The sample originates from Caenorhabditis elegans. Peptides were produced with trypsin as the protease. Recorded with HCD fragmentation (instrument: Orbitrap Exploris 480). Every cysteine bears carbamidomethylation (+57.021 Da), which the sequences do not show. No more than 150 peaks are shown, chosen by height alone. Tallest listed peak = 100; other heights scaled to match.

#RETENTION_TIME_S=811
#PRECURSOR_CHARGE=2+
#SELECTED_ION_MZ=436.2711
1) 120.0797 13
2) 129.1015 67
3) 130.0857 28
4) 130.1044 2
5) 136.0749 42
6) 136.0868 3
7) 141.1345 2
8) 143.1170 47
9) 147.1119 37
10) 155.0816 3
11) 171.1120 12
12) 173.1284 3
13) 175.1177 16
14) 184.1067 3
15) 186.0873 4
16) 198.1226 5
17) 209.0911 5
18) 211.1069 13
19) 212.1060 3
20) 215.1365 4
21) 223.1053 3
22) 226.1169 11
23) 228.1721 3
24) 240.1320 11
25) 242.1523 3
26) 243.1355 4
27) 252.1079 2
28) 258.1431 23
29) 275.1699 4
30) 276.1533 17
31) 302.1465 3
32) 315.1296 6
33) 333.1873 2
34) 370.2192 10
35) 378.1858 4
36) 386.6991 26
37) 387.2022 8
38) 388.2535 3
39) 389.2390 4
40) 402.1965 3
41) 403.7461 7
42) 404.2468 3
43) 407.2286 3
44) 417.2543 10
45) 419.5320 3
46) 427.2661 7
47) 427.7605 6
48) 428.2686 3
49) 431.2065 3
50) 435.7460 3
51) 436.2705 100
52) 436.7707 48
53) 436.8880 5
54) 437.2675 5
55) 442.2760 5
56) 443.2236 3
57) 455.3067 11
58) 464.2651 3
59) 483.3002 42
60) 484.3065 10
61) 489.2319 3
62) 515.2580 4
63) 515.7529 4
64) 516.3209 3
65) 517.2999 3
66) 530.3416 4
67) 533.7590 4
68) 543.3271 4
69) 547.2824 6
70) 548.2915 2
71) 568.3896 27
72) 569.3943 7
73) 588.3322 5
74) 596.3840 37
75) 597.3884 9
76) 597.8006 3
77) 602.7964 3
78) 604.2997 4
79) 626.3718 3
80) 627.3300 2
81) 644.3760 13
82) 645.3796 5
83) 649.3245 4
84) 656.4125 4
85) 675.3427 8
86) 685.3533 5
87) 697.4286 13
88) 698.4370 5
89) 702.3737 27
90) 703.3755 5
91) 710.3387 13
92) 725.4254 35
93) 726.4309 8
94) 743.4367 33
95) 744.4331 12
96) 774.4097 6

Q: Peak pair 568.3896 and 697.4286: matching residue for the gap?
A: It works out to 129.0390, which fits glutamate (E) (residue mass 129.0426).

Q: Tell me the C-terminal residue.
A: R (arginine).

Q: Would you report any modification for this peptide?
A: No modification to report.

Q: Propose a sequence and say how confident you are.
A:
* KVQVLER (90%)

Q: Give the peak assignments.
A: 175.1177 -> y1; 228.1721 -> b2; 417.2543 -> y3; 427.2661 -> precursor-H2O++; 427.7605 -> precursor-NH3++; 455.3067 -> b4; 516.3209 -> y4; 568.3896 -> b5; 569.3943 -> b5 isotope; 626.3718 -> y5-H2O; 644.3760 -> y5; 645.3796 -> y5 isotope; 697.4286 -> b6; 698.4370 -> b6 isotope; 725.4254 -> y6-H2O; 726.4309 -> y6-H2O isotope; 743.4367 -> y6

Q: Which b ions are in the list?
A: b2, b4, b5 and b6.